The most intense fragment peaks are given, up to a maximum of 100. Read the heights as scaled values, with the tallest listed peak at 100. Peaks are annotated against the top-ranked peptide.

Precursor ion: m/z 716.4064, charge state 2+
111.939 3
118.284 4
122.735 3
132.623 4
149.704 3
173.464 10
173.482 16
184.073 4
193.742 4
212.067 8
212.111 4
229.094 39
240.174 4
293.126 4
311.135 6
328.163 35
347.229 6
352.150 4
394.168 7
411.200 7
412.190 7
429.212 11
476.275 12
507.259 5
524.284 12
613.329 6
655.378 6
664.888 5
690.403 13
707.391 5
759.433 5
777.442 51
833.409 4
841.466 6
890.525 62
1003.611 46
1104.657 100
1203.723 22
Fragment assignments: {"347.229": "y3", "476.275": "y4", "690.403": "y6", "777.442": "y7", "890.525": "y8", "1003.611": "y9", "1104.657": "y10", "1203.723": "y11", "229.094": "b2", "328.163": "b3", "429.212": "b4", "655.378": "b6", "759.433": "y7-H2O", "212.067": "b2-NH3", "311.135": "b3-NH3", "411.200": "b4-H2O", "412.190": "b4-NH3", "524.284": "b5-H2O"}
Best candidate: NNVTLLSTIETVK (prob. 0.99)
Elemental formula: C62H110N16O22
Theoretical neutral mass: 1430.7981 Da
Intensity explained: 81%
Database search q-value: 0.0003
Order not shown by the fragments: T8-I9, T11-K13

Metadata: This one is from Schizosaccharomyces japonicus. Sample conditions: material: vegetative cells; genotype: Pab2-TurboID fusion; treatment: bait: Pab2-TurboID proximity labeling; extract: streptavidin enrichment of biotinylated proteins. Enzyme: trypsin. Acquisition details: instrument Orbitrap Fusion, fragmentation HCD.